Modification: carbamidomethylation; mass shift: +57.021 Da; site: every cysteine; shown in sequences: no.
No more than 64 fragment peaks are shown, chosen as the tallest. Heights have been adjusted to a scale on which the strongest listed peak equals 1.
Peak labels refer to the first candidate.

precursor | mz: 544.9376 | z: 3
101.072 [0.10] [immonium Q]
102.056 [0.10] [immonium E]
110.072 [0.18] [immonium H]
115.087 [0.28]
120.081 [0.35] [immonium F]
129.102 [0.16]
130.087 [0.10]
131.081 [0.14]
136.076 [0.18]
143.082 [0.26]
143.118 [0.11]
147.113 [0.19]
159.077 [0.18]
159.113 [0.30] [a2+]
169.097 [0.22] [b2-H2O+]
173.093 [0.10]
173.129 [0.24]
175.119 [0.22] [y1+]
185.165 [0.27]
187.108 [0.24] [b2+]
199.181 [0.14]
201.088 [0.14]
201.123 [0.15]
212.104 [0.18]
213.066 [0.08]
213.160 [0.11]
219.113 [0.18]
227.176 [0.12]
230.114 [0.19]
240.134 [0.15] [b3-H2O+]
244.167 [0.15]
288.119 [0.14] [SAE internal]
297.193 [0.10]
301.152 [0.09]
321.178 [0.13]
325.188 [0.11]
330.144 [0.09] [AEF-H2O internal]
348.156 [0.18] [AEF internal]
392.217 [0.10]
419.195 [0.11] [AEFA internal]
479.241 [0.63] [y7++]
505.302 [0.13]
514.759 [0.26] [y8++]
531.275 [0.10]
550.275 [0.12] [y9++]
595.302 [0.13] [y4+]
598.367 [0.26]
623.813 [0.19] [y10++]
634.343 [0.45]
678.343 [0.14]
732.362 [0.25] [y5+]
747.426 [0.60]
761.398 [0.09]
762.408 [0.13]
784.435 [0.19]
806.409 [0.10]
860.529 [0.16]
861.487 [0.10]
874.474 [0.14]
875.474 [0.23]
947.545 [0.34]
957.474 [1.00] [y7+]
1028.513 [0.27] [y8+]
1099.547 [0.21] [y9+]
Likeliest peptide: VSAEFAAPQHCLFR
Probability: 0.99
Also possible: none close
Mods: only the fixed ones
Elemental formula: C73H109N21O20S
Calculated mass: 1631.7878 Da
Share of listed intensity explained: 43%
Bonds covered: 8 of 13
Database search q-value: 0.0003
Species: Gallus gallus
Stretches of unproven order: V1-S2, A3-E4, P8-Q9, C11-F13

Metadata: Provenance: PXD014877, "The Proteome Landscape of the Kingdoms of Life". Sample details: organism: Gallus gallus; fraction: high-pH fraction 7. Proteolytic enzyme: trypsin. The instrument in this experiment was Q Exactive; ions were fragmented by HCD.